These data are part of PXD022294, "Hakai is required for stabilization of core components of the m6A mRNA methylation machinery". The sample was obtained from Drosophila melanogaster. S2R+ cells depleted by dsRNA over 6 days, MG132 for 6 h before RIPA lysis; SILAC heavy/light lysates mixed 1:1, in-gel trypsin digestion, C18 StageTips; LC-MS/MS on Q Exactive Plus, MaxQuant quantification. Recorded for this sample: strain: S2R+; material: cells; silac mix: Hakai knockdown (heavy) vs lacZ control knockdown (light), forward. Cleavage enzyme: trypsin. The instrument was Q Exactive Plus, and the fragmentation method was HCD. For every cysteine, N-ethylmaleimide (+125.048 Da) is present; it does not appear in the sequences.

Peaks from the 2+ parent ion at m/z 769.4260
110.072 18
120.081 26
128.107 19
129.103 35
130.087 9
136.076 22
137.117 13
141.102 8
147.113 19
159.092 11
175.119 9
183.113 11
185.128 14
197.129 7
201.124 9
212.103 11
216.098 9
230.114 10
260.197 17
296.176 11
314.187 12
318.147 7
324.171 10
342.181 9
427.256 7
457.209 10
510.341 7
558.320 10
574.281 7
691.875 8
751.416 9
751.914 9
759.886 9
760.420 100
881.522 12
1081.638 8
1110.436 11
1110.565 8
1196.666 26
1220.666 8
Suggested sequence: [Acetyl]-IWDTVNKEHLLK (confidence 85%)
Formula: C71H112N18O20
Monoisotopic mass: 1536.8300 Da
Precursor error: +4.8 ppm
Explained intensity: 62%
Backbone bonds with an ion: 7 of 11
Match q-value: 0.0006
Observed mass: 1536.837 Da
Residues whose order the peaks leave open: T4-V5, N6-E8, H9-L10
Fragment assignments: 110.072 is immonium H, 128.107 is a1, 129.103 is y1-H2O, 130.087 is y1-NH3, 147.113 is y1, 159.092 is immonium W, 183.113 is internal TV-H2O, 201.124 is internal TV, 260.197 is y2, 314.187 is a2, 324.171 is b2-H2O, 342.181 is b2, 457.209 is b3, 510.341 is y4, 574.281 is b9-H2O²⁺, 691.875 is y11²⁺, 760.420 is parent-H2O²⁺, 881.522 is y7, 1081.638 is y9, 1196.666 is y10